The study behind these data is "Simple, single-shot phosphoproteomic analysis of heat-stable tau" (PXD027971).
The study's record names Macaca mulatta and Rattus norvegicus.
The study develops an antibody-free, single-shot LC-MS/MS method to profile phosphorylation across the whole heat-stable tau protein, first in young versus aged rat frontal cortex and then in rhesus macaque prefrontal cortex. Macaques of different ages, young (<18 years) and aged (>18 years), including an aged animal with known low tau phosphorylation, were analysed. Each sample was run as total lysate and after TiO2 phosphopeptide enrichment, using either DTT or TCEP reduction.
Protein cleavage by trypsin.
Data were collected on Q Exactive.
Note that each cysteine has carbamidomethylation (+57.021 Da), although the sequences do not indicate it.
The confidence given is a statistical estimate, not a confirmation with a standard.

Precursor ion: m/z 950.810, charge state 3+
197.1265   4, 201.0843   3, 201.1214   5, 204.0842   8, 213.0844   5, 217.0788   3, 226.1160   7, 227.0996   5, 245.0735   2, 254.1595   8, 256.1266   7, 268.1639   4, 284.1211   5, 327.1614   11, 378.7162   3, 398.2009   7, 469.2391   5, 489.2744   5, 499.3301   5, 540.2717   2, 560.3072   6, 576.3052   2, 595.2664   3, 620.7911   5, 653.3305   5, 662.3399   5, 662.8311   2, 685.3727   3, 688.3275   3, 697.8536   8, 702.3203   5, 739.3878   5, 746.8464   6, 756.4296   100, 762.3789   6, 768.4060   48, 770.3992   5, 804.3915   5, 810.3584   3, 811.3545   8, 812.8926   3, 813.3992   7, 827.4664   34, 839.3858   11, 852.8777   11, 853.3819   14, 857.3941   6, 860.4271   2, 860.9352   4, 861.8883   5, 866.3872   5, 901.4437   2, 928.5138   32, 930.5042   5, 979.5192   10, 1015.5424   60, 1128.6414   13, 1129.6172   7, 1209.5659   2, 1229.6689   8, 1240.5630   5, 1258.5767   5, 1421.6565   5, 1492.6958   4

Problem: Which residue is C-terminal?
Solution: R (arginine).

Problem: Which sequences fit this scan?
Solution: RPLGNFT(ph)PPPTYAETLSTAPVASQVR (near certain)

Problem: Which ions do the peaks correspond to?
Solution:
PV internal 197.13
AE internal 201.08
LS internal 201.12
b2 254.16
PLG internal 268.16
y7^2 378.72
y4 489.27
y5 560.31
b11-18^2 620.79
b12-98^2 662.34
b6 685.37
b13-98^2 697.85
b12-18^2 702.32
b13^2 746.85
y7 756.43
b14-98^2 762.38
b7-98 768.41
b14^2 811.35
b15-98^2 812.89
y8 827.47
b15-18^2 852.88
b15-17^2 853.38
b15^2 861.89
b7 866.39
y9 928.51
y10 1015.54
y11 1128.64
y12 1229.67
b11-18 1240.56
b11 1258.58
b12 1421.66
b13 1492.70

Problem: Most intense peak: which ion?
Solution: The peak at m/z 756.4296 is assigned to y7, which represents the last 7 residues (PVASQVR), charge 1+.

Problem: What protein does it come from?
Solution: Synaptopodin (Synpo, Q9Z327, Rattus norvegicus), residues 543 to 568.

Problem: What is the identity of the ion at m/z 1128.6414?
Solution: The peak at m/z 1128.6414 is y11: the last 11 residues (LSTAPVASQVR), charge 1+.